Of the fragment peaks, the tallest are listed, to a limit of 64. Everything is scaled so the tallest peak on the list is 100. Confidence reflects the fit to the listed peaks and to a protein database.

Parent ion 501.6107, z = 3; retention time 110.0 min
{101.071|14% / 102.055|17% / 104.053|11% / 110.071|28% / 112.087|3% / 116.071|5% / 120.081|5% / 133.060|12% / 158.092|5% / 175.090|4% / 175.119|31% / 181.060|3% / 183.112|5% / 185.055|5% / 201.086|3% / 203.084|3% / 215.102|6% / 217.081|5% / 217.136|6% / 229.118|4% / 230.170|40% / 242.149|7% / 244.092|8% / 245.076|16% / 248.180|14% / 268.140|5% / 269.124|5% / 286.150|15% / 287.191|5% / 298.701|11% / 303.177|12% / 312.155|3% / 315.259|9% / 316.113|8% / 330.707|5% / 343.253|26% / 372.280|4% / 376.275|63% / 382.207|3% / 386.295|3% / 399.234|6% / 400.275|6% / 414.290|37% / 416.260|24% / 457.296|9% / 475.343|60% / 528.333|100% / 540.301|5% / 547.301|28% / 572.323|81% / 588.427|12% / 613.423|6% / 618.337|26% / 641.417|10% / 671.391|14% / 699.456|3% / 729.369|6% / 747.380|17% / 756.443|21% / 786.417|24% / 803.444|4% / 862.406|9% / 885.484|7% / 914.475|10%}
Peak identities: 101.07 = imm Q, 102.06 = imm E, 104.05 = imm M, 112.09 = imm R-NH3, 158.09 = y1-NH3+, 175.09 = internal AM-CO, 175.12 = y1+, 201.09 = internal EA, 203.08 = internal AM, 217.08 = internal DE-CO, 229.12 = internal ID, 230.17 = tag ion, 242.15 = internal LQ, 245.08 = internal DE, 286.15 = y2-NH3+, 303.18 = y2+, 315.26 = a1+, 316.11 = internal DEA, 343.25 = b1+, 386.30 = a2+, 399.23 = y3-NH3+, 414.29 = b2+, 416.26 = y3+, 528.33 = b3+, 547.30 = y4+, 613.42 = a4+, 618.34 = y5+, 641.42 = b4+, 729.37 = y6-H2O+, 747.38 = y6+, 756.44 = b5+, 862.41 = y7+, 885.48 = b6+
First choice: (+229.16)-LANIDEAMLQR - firm
Mods: a TMT 6/10/11-plex tag on the N-terminus
Elemental formula: C61[13C]4H112N17[15N]O20S
Calculated monoisotopic mass: 1501.8126 Da
Matched intensity: 55%
Cleavages seen: 10 of 10
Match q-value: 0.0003
Protein's organism: Mus musculus

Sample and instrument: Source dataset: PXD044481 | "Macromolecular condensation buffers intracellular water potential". Origin (species): Mus musculus. Recorded for this sample: material: primary lung fibroblasts; tmt channels: control, hypoosmotic, hyperosmotic, low temperature, high temperature (duplicates) mixed in one run. Cleavage enzyme: trypsin. MS2 spectra: HCD, acquired on Q Exactive.